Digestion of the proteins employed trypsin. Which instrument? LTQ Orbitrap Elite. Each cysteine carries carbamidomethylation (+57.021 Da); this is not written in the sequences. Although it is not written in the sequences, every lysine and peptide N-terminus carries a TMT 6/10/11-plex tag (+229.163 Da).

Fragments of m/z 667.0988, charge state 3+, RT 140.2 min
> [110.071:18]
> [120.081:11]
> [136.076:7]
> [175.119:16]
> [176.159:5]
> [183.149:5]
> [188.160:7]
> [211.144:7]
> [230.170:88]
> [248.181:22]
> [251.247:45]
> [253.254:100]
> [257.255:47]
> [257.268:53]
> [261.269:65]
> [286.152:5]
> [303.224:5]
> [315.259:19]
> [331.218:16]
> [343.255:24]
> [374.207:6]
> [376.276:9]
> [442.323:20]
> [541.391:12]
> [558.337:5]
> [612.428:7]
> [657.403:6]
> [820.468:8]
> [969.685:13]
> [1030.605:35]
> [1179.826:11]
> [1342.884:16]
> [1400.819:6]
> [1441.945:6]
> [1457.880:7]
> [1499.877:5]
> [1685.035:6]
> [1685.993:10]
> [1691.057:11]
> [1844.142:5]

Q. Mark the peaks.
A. 175.119 y1 +R | 558.337 y5 | 657.403 y6 +V | 820.468 y7 +Y | 1030.605 y9 +PL | 343.255 b1 +I | 442.323 b2 +V | 541.391 b3 +V | 612.428 b4 +A | 969.685 b5 +K | 1179.826 b7 +PL | 1342.884 b8 +Y | 1441.945 b9 +V | 286.152 y2-NH3 | 315.259 a1 | 374.207 int PLY | 136.076 Imm-Y | 230.170 whole tag

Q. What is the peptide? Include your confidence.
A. IVVAKPLYVALAQR, 0.99

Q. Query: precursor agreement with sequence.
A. m/z (calc) = 667.0993; error = -0.7 ppm.

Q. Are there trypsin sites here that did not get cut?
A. Zero.

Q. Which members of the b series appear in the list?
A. b1, b2, b3, b4, b5, b7, b8 and b9.

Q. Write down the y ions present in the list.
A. y1, y5, y6, y7 and y9.